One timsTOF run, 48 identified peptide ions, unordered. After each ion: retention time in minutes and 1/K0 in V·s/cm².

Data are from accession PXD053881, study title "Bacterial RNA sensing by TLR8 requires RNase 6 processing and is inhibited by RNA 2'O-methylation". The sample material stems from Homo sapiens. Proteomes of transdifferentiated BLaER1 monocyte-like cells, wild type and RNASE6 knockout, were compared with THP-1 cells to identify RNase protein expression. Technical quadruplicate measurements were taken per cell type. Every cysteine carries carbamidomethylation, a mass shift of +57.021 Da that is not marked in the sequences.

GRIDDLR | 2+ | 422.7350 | 9.1 min | 0.785
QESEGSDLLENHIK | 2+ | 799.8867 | 31.4 min | 1.055
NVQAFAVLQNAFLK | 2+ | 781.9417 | 85.7 min | 1.095
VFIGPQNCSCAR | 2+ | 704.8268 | 25.6 min | 0.981
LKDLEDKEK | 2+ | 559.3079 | 4.4 min | 0.893
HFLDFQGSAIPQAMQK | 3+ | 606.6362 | 65.8 min | 0.800
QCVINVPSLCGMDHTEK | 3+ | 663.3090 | 58.6 min | 0.943
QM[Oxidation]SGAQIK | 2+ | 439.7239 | 4.1 min | 0.770
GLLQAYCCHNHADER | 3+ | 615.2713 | 19.9 min | 0.847
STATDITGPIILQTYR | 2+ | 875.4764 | 70.7 min | 1.072
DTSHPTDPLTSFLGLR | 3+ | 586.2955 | 83.9 min | 0.817
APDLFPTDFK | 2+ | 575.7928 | 67.0 min | 0.885
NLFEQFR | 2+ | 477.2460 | 54.0 min | 0.825
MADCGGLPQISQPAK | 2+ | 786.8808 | 41.8 min | 0.994
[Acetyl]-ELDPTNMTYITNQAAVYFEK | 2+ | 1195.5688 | 90.7 min | 1.275
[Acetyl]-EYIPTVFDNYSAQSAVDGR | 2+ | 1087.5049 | 84.3 min | 1.176
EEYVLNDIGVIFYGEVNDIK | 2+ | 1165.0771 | 92.1 min | 1.292
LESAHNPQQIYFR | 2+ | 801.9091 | 30.9 min | 1.040
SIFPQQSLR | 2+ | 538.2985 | 41.5 min | 0.868
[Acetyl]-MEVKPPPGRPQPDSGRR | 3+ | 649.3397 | 19.2 min | 0.836
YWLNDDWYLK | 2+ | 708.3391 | 79.3 min | 1.004
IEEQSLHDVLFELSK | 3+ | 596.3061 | 75.7 min | 0.805
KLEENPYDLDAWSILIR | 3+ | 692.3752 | 85.9 min | 0.957
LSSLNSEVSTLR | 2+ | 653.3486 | 42.2 min | 0.962
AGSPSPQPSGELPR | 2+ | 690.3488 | 21.9 min | 0.944
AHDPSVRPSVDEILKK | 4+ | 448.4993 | 30.1 min | 0.770
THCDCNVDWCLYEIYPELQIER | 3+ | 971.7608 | 84.0 min | 0.997
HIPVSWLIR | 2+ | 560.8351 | 58.8 min | 0.882
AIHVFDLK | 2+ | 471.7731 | 39.9 min | 0.836
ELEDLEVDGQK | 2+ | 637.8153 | 34.7 min | 0.930
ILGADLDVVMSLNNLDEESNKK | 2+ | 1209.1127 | 82.6 min | 1.391
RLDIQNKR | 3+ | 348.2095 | 4.5 min | 0.688
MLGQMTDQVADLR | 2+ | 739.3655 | 57.9 min | 1.013
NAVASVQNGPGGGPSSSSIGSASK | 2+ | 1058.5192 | 27.2 min | 1.176
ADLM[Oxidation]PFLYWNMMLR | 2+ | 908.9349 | 91.6 min | 1.110
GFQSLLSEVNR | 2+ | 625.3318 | 66.6 min | 0.948
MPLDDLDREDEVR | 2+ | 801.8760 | 45.1 min | 1.038
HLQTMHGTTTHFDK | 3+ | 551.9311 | 7.9 min | 0.826
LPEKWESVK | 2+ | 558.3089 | 21.4 min | 0.881
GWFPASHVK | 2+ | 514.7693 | 28.0 min | 0.852
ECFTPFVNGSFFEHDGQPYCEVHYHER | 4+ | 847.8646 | 69.9 min | 1.005
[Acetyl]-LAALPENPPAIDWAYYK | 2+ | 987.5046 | 85.3 min | 1.167
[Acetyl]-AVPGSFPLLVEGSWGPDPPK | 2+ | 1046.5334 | 93.1 min | 1.332
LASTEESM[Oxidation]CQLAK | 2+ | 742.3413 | 15.1 min | 0.984
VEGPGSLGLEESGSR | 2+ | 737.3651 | 36.6 min | 0.981
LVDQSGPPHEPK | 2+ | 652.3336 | 9.2 min | 0.948
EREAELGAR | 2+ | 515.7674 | 6.6 min | 0.840
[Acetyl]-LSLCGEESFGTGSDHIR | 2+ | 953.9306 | 56.5 min | 1.144